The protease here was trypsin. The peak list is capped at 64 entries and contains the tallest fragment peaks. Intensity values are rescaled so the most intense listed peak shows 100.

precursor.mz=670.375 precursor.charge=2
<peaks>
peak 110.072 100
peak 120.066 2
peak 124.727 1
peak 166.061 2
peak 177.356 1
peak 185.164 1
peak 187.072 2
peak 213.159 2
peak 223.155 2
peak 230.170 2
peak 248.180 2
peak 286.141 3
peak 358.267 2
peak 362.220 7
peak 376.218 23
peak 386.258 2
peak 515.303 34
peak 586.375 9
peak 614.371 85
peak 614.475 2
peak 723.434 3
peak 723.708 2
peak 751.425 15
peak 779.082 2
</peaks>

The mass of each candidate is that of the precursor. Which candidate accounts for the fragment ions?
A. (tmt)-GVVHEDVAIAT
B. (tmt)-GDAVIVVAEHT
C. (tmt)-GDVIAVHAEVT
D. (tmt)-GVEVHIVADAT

Option D. Per candidate, the matched b and y ions number 4 for A, 1 for B, 2 for C and 6 for D.

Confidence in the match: good, 95%
Ion assignments: {"immonium H": 110.07, "y_1": 120.07, "internal IV-CO": 185.16, "internal AD": 187.07, "internal IV": 213.16, "intact tag": 230.17, "internal VAD": 286.14, "a_2": 358.27, "b_5 2+": 376.22, "b_2": 386.26, "b_3": 515.30, "a_4": 586.38, "b_4": 614.37, "a_5": 723.43, "b_5": 751.43}